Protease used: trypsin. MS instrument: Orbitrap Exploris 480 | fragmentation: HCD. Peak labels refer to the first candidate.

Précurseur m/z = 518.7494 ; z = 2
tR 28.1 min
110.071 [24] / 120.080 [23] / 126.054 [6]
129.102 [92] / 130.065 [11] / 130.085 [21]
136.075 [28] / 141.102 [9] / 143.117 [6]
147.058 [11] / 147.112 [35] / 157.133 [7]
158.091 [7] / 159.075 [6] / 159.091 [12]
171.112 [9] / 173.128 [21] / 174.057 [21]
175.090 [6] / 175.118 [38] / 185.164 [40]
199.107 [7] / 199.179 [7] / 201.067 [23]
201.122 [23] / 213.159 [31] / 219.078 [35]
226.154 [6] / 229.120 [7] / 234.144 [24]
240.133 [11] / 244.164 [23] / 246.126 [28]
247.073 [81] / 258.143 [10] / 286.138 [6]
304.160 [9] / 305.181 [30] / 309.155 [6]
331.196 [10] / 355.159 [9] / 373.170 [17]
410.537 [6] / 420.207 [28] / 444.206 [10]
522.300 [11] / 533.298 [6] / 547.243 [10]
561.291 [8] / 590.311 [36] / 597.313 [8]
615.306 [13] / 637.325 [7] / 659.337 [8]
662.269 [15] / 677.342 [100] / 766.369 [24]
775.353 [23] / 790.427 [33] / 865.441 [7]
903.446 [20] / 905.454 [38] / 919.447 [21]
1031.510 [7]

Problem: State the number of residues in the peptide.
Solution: It has 10 residues.

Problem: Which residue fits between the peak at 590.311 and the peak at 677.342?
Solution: The gap comes to 87.031. The residue that fits is serine (S), residue mass 87.032.

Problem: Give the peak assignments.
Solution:
y1	147.112
y2	234.144
y3	305.181
y4	420.207
y6	590.311
y7	677.342
y8	790.427
y9	905.454
b2	247.073
y1-H2O	129.102
y1-NH3	130.085
y5-H2O^2+	258.143
y7-H2O	659.337
a2	219.078
GID internal	286.138
DISG internal	373.170

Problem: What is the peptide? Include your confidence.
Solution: MDISGIDASK
Confidence: 0.99
Other contenders: none

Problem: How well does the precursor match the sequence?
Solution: Expected m/z 518.7526; deviation -6.2 ppm.

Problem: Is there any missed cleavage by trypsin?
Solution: The peptide contains none.

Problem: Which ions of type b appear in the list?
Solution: b2.

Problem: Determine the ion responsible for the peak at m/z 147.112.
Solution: m/z 147.112 corresponds to y1, i.e. the last residue (K), charge 1+.